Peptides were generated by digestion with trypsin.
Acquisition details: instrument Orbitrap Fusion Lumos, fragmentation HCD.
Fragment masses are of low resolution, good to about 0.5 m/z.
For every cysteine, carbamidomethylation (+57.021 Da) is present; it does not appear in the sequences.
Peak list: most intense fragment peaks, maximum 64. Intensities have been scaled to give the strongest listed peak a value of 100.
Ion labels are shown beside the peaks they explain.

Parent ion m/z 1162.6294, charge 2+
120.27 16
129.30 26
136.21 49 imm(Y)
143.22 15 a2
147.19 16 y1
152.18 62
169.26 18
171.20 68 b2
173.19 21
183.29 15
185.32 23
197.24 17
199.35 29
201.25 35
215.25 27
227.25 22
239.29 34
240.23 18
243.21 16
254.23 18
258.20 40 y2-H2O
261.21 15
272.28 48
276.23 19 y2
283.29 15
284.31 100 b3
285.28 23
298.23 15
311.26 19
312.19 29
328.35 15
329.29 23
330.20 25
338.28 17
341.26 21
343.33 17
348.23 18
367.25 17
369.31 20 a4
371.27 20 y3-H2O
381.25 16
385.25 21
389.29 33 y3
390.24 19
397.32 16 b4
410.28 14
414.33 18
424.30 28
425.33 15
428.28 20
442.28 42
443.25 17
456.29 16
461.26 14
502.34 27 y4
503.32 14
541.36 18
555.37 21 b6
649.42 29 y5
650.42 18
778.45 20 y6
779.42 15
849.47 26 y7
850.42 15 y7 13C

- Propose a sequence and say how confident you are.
  * VALITGVTGQDGSYLAEFLLEK [highly likely, 90%]

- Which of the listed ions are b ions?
  b2, b3, b4 and b6.

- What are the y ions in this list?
  y1, y2, y3, y4, y5, y6 and y7.

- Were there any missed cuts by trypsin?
  No missed cleavages.